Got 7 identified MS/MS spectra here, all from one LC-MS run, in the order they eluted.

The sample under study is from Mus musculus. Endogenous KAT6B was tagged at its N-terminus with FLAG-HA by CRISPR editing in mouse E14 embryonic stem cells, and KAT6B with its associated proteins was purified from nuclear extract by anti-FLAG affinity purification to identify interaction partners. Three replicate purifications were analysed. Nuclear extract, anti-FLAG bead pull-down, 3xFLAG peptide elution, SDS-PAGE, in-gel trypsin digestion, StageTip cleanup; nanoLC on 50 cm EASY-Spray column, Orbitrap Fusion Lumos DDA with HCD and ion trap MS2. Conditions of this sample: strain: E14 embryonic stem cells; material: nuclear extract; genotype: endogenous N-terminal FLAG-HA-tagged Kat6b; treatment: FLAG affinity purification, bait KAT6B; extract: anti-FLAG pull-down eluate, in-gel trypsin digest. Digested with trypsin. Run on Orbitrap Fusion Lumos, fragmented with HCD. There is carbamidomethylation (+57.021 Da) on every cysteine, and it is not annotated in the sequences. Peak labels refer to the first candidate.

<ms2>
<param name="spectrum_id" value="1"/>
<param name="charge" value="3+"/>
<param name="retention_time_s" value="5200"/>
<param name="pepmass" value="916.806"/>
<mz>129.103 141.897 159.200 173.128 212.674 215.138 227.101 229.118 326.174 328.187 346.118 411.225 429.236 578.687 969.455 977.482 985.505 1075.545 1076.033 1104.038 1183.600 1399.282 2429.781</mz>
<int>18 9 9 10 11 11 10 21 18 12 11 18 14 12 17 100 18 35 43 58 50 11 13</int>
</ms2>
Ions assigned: 129.103 is y1-H2O; 215.138 is internal TL; 227.101 is internal PE; 229.118 is b2; 328.187 is b3; 411.225 is b4-H2O; 429.236 is b4; 977.482 is y17^2+; 985.505 is y8; 1075.545 is y19^2+; 1104.038 is y20^2+; 1183.600 is y10
Leading candidate: LDVTLGPVPEVSETQPTPQNQDQKK (90%)
Theoretical neutral mass: 2747.3978 Da; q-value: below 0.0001

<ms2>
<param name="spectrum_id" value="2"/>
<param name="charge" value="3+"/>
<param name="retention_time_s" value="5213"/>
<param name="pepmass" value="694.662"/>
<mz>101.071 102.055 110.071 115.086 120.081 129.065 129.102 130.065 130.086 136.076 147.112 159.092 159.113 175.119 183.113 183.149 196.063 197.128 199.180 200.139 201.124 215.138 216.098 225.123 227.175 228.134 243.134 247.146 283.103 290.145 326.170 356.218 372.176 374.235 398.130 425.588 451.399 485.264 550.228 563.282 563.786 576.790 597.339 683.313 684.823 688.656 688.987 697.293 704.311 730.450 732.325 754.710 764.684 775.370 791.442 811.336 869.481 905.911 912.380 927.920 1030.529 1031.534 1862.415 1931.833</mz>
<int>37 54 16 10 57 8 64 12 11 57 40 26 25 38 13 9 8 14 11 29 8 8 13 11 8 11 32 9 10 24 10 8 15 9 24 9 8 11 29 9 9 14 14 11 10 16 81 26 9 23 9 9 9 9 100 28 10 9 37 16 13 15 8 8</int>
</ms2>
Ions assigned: 101.071 is a1; 102.055 is imm. E; 120.081 is imm. F; 159.092 is imm. W; 175.119 is y1; 200.139 is a2; 228.134 is b2; 290.145 is y2; 550.228 is y4; 576.790 is b9-H2O^2+; 684.823 is b11-NH3^2+; 688.656 is parent-H2O^3+; 688.987 is parent-NH3^3+; 697.293 is y5; 811.336 is y6; 912.380 is y7; 927.920 is y14^2+
Leading candidate: QVDDRKEWLTNFMEDR (90%)
Theoretical neutral mass: 2080.9636 Da; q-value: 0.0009

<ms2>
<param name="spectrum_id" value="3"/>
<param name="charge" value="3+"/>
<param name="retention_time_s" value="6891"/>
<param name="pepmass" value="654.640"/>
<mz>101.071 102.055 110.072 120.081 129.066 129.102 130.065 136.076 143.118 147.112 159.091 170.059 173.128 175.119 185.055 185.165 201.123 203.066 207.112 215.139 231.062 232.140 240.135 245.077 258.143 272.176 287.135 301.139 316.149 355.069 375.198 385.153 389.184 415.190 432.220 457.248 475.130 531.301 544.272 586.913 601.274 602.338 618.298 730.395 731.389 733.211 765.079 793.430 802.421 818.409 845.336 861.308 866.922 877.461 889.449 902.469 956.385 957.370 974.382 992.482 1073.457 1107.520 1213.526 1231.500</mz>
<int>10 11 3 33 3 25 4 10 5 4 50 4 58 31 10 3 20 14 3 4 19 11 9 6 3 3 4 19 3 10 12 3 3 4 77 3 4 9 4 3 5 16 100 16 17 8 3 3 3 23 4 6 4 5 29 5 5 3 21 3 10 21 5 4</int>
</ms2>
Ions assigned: 101.071 is internal GA-CO; 102.055 is imm. E; 129.066 is internal GA; 159.091 is imm. W; 173.128 is internal SL-CO; 175.119 is y1; 201.123 is internal SL; 203.066 is a2; 231.062 is b2; 240.135 is internal EK-H2O; 245.077 is internal DE; 258.143 is internal EK; 287.135 is y2-NH3; 301.139 is y5-NH3^2+; 375.198 is y3; 415.190 is y4-NH3; 432.220 is y4; 475.130 is b4; 601.274 is y5-NH3; 618.298 is y5; 731.389 is y6; 733.211 is b6; 818.409 is y7; 861.308 is b7; 889.449 is y8; 956.385 is b8-H2O; 957.370 is b8-NH3; 974.382 is b8; 1073.457 is b9; 1213.526 is b11-H2O
Leading candidate: DDEDEEKLVASLWGAER (99%)
Theoretical neutral mass: 1960.9014 Da; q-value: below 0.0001

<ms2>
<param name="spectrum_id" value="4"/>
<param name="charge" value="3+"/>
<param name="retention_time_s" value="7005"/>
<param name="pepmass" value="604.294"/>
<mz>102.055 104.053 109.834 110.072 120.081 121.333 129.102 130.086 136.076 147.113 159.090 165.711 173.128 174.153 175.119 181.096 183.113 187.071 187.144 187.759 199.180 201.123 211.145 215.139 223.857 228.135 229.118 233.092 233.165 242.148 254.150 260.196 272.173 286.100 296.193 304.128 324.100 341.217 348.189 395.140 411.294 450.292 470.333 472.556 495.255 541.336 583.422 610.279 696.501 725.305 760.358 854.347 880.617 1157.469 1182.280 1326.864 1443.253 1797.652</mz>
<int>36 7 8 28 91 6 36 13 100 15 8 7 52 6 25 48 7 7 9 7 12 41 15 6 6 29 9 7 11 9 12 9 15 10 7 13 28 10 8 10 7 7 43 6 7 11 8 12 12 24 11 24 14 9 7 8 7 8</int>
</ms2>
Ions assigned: 102.055 is imm. E; 120.081 is imm. F; 129.102 is y1-H2O; 130.086 is y1-NH3; 147.113 is y1; 173.128 is a2; 183.113 is b2-H2O; 201.123 is b2; 296.193 is b3-H2O; 341.217 is internal LLN; 348.189 is y3; 495.255 is y4; 541.336 is b5; 610.279 is y5; 725.305 is y6; 854.347 is y7; 1157.469 is y10
Leading candidate: SLLNLLSSEEDDFNSK (99%)
Theoretical neutral mass: 1809.8632 Da; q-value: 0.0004

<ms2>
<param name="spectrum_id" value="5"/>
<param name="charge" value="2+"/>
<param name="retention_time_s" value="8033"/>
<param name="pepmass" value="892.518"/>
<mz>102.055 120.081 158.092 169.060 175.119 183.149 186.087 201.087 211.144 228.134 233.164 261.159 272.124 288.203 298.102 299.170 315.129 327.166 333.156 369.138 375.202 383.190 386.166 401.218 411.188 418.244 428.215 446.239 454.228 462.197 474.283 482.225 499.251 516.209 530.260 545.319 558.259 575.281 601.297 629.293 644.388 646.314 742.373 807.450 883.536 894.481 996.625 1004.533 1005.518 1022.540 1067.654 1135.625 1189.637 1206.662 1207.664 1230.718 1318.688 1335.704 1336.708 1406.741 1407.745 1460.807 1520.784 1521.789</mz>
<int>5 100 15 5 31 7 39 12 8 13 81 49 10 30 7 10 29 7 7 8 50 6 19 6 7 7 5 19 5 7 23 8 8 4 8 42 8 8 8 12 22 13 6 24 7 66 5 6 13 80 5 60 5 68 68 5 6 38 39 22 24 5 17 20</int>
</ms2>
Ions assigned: 102.055 is imm. E; 158.092 is y1-NH3; 175.119 is y1; 183.149 is a2; 211.144 is b2; 883.536 is y9; 996.625 is y10; 1067.654 is y11; 1230.718 is y12; 1460.807 is y14
Leading candidate: LPITEYALSLGLAVAPR (90%)
Theoretical neutral mass: 1783.0244 Da; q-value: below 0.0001
Looks chimeric with: FLNAEALQSYVAWLR [z=2] - 261.159 is b2; 288.203 is y2; 375.202 is b3; 446.239 is b4; 474.283 is y3; 545.319 is y4; 575.281 is b5; 644.388 is y5; 646.314 is b6; 807.450 is y6; 894.481 is y7; 1022.540 is y8; 1135.625 is y9; 1206.662 is y10; 1335.704 is y11; 1406.741 is y12; 1520.784 is y13

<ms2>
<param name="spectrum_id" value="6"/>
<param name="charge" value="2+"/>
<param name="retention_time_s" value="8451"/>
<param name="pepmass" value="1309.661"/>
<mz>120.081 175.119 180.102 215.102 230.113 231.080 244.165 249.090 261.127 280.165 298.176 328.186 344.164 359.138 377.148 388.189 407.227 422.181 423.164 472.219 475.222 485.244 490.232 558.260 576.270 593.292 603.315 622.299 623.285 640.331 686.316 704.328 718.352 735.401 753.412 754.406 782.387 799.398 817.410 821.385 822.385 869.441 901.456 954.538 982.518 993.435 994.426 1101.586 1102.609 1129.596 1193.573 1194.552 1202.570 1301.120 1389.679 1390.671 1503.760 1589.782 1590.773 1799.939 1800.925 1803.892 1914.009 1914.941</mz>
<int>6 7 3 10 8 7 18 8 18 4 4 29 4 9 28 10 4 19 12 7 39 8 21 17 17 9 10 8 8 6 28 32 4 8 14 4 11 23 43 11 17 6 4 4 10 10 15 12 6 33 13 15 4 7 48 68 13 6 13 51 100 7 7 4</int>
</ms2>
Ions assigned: 175.119 is y1; 422.181 is y3; 622.299 is y5; 718.352 is b6; 821.385 is y7; 993.435 is y9; 1193.573 is y11; 1389.679 is y13; 1390.671 is y13 M+1; 1589.782 is y15; 1799.939 is y17
Leading candidate: DILM[Oxidation]TQTPLSLPVSLGDQASISCR (90%)
Theoretical neutral mass: 2617.3091 Da; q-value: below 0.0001

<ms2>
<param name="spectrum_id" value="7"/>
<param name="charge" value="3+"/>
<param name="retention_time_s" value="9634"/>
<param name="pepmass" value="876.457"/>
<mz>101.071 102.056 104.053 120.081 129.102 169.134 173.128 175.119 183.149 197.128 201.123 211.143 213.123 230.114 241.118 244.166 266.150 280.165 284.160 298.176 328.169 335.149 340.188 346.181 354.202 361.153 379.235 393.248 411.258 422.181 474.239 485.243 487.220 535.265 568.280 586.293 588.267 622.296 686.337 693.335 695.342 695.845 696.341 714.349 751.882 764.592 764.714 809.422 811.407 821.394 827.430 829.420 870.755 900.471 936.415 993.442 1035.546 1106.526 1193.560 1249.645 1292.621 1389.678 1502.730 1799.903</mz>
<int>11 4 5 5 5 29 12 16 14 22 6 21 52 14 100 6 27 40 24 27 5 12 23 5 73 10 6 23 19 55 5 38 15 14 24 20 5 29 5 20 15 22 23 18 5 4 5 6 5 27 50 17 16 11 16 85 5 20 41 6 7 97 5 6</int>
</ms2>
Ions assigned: 101.071 is imm. Q; 104.053 is imm. M; 175.119 is y1; 280.165 is internal SPL-H2O; 298.176 is internal SPL; 328.169 is internal LMT-H2O; 335.149 is y2; 346.181 is internal LMT; 361.153 is internal MTQ; 411.258 is internal PLSL; 422.181 is y3; 474.239 is internal LMTQ; 535.265 is y4; 622.296 is y5; 693.335 is y6; 821.394 is y7; 936.415 is y8; 993.442 is y9; 1106.526 is y10; 1249.645 is b12-NH3
Leading candidate: [Acetyl]-GVLMTQSPLSLPVRLGDQASISCR (85%)
Theoretical neutral mass: 2626.3571 Da; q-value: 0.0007